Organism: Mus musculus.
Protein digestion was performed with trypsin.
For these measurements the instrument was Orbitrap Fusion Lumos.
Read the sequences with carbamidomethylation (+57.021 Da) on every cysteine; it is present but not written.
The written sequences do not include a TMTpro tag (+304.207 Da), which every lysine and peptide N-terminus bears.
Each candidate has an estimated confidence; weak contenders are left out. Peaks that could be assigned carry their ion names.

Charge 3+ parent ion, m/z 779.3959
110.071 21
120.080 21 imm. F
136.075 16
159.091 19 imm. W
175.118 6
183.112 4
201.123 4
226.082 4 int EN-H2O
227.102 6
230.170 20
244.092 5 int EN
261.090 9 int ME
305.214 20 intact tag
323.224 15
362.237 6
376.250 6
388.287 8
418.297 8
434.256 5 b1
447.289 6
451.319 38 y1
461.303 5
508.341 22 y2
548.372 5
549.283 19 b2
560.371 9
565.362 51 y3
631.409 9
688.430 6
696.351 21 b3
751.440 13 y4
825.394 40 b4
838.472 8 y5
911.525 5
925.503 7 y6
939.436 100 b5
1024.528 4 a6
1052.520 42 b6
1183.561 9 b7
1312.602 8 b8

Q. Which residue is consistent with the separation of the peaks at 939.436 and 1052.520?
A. Observed 113.084, residue mass 113.084, matched to leucine or isoleucine (L/I).

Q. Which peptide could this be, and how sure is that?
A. EDFENIMEVSSWGGK [0.99]

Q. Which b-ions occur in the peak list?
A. b1, b2, b3, b4, b5, b6, b7 and b8.